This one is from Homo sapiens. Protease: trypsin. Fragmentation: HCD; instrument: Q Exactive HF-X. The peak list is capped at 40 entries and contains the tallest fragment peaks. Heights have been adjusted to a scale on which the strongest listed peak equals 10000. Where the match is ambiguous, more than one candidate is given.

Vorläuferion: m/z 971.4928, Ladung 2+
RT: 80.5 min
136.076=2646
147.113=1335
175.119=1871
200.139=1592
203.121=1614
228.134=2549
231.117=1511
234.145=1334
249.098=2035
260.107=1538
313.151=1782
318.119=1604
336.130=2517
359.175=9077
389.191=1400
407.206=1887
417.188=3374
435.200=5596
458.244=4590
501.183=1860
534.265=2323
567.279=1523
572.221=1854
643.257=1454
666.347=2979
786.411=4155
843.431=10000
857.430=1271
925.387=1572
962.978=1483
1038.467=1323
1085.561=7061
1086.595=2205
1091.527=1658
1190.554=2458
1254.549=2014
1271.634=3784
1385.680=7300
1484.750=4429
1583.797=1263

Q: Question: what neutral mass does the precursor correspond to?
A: 1940.971 Da, the result of (m/z minus 1.00728) times 2.

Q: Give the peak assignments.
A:
mz,ion
175.119,y1
786.411,y7
843.431,y8
1085.561,y10
1271.634,y11
1385.680,y12
1484.750,y13
231.117,b2
359.175,b3
458.244,b4
857.430,b7
203.121,a2
962.978,precursor-NH3++
200.139,internal-QV-CO
228.134,internal-QV
260.107,internal-MQ

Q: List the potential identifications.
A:
#1 VMQVVNWLEGPGSEQLR (0.99)

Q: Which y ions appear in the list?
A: y1, y7, y8, y10, y11, y12 and y13.